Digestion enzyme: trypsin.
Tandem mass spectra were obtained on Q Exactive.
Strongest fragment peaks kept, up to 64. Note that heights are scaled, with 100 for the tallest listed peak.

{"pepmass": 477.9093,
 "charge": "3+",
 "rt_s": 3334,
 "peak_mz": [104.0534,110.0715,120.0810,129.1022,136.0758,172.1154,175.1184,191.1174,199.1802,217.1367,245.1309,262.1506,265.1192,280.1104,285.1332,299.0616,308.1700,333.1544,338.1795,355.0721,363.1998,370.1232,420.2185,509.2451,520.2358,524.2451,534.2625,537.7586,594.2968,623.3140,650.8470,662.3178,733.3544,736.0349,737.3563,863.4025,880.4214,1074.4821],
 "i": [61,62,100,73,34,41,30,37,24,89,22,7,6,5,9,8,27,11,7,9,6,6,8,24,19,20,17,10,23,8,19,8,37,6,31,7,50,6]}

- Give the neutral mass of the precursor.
  Computed: 1430.706 Da. Method: (m/z − 1.00728) × 3.

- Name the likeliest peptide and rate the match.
  MLLGHFAQNGTSR (confidence 0.99)

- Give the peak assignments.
  104.0534: imm. M, 110.0715: imm. H, 120.0810: imm. F, 175.1184: y(1), 217.1367: a(2), 245.1309: b(2), 262.1506: y(2), 285.1332: int(HF), 308.1700: int(LGH), 363.1998: y(3), 420.2185: y(4), 509.2451: y(9)++, 534.2625: y(5), 537.7586: y(10)++, 594.2968: y(11)++, 650.8470: y(12)++, 662.3178: y(6), 733.3544: y(7), 863.4025: y(8)-NH3, 880.4214: y(8)

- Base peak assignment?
  m/z 120.0810 is labelled imm. F, which refers to the immonium ion of phenylalanine.